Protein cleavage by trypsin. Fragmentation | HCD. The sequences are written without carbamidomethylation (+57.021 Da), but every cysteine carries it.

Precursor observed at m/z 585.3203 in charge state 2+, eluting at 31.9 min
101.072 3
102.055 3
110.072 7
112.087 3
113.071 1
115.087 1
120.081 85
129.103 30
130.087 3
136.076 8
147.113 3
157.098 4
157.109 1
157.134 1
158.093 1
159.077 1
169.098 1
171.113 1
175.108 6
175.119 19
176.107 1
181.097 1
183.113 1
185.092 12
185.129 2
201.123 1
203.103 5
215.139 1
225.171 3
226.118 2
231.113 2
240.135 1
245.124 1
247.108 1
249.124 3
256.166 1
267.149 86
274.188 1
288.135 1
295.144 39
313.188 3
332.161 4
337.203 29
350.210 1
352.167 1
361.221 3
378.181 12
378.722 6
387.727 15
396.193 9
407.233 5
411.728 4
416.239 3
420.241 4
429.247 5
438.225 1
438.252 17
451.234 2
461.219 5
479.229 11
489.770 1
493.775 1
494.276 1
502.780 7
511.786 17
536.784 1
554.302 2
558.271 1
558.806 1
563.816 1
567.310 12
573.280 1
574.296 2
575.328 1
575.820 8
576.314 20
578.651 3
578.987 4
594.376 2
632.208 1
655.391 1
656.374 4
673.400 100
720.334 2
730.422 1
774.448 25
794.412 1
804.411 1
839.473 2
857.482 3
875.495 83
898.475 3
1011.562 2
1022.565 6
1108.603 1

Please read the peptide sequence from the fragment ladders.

The precursor at m/z 585.3203 with charge 2+ has a neutral mass of 1168.626 Da.

Reading from the C-terminal end, the y series starts at water plus a proton (19.018):
y1 175.119: +156.101 = R
y2 274.188: +99.069 = V
y3 361.221: +87.033 = S
y? 673.400: +312.179 = an open gap
y? 774.448: +101.048 = T
y? 875.495: +101.047 = T
y? 1022.565: +147.070 = F
Step from the final y ion to the whole peptide (MH+): 147.07 = F

b series, N-terminal end first, starting from the mass of a proton (1.007):
b2 295.144: +294.137 = perhaps F + F
b3 396.193: +101.049 = T

Reading, N- to C-terminus: FFTT[312.179]SVR (unresolved stretches are given as masses).

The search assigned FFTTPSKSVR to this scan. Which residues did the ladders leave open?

The gap of 312.179 is PSK, calculated 312.180.
The peptide's calculated mass is 1168.624 Da.

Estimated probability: 99%
Ion assignments:
- imm R-NH3, 112.087
- imm F, 120.081
- PS-CO internal, 157.098
- y1-H2O, 157.109
- y1-NH3, 158.093
- TT-CO internal, 175.108
- y1, 175.119
- PS internal, 185.092
- TT internal, 203.103
- FT-H2O internal, 231.113
- FT internal, 249.124
- a2, 267.149
- y2, 274.188
- b2, 295.144
- PSK internal, 313.188
- y6^2, 337.203
- y3, 361.221
- b3-H2O, 378.181
- y7-H2O^2, 378.722
- y7^2, 387.727
- b3, 396.193
- y8-H2O^2, 429.247
- y8^2, 438.252
- b4-H2O, 479.229
- y9-H2O^2, 502.780
- y9^2, 511.786
- precursor-H2O^2, 576.314
- y6-H2O, 655.391
- y6-NH3, 656.374
- y6, 673.400
- y7, 774.448
- y8-H2O, 857.482
- y8, 875.495
- y9, 1022.565